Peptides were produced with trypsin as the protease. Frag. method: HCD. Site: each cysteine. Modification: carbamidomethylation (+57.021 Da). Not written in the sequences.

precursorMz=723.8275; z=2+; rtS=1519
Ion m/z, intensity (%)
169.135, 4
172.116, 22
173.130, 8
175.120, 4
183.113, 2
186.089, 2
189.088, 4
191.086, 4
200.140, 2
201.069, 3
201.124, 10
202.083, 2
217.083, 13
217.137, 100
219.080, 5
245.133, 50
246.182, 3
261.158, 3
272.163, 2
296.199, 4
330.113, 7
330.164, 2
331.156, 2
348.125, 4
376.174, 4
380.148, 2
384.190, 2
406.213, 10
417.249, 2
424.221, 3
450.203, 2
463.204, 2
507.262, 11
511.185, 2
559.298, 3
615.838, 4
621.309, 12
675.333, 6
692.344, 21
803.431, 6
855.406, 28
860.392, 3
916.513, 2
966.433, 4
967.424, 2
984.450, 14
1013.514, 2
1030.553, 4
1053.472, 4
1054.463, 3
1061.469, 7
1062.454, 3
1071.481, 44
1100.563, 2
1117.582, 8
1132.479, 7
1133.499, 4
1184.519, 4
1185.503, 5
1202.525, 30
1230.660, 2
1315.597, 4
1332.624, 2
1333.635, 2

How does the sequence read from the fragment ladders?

Precursor record: m/z 723.8275 | charge 2+ | neutral mass 1445.640 Da.

y-ion ladder, read starting at the C-terminus, from H2O plus a proton (19.018):
y2 246.182: +227.164 = a gap that may be K + V (this step gives no order)
y3 406.213: +160.031 = C(+57.02)
y4 507.262: +101.049 = T
y5 621.309: +114.047 = N
y6 692.344: +71.035 = A
y7 855.406: +163.062 = Y
y8 984.450: +129.044 = E
y9 1071.481: +87.031 = S
y10 1202.525: +131.044 = M
y11 1315.597: +113.072 = L/I
Spacing between the final y ion and MH+: 131.05 = M

The b ions, taken from the N-terminus, build up from a proton (1.007):
b2 245.133: +244.126 = a gap that may be F + P, or L/I + M (this step gives no order)
b3 376.174: +131.041 = M
b4 463.204: +87.030 = S

These singly charged ions give only part of the sequence: MLMSEYANTC[gap 227.164]. Leu and Ile weigh the same, so both are written L.

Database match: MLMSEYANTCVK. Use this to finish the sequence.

VK weighs 227.163, for the gap of 227.164.
The peptide's calculated mass is 1445.635 Da.

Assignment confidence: confident
Peak assignments:
int. AN	186.09
int. SE-CO	189.09
int. MS-CO	191.09
int. MS-H2O	201.07
int. SE	217.08
a2	217.14
int. MS	219.08
b2	245.13
y2	246.18
int. MSE-H2O	330.11
int. MSE	348.13
b3	376.17
int. SEY	380.15
y3	406.21
int. YANT	450.20
b4	463.20
y4	507.26
int. MSEY	511.19
y5	621.31
y6	692.34
y7	855.41
y8-H2O	966.43
y8-NH3	967.42
y8	984.45
y9-H2O	1053.47
y9-NH3	1054.46
y9	1071.48
y10-H2O	1184.52
y10-NH3	1185.50
y10	1202.53
y11	1315.60